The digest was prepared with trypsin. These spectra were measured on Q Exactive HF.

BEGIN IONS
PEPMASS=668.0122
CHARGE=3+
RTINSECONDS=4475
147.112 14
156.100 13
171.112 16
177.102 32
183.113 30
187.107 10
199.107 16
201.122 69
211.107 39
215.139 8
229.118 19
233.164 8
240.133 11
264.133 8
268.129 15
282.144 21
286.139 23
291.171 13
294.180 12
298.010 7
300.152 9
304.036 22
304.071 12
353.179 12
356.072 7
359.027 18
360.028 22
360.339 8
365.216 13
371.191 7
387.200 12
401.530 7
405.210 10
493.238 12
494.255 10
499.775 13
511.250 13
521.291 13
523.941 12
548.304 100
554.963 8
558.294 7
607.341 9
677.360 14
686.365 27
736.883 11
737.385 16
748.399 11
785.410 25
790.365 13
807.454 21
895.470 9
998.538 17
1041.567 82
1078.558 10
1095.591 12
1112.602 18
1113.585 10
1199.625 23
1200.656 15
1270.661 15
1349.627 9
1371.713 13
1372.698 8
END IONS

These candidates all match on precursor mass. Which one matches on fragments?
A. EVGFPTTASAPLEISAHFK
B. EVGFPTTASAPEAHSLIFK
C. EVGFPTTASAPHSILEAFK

C, sequence EVGFPTTASAPHSILEAFK.

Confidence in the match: high
Explained peaks: 548.30 y10-17(2+); 1041.57 y9; 201.12 a2; 211.11 b2-18; 183.11 y3(2+); 686.37 y13(2+); 785.41 y15(2+); 1199.63 y11; 286.14 b3; 807.45 y7; 282.14 int PTT-18; 229.12 b2; 1112.60 y10; 171.11 int PT-28; 199.11 int PT; 737.39 y14(2+)+i; 1270.66 y12; 268.13 b3-18; 147.11 y1; 677.36 y13-18(2+); 365.22 y3; 1371.71 y13; 521.29 y9(2+); 1095.59 y10-17; 294.18 y2; 736.88 y14(2+); 494.26 y4; 607.34 y5; 300.15 int PTT; 371.19 int PTTA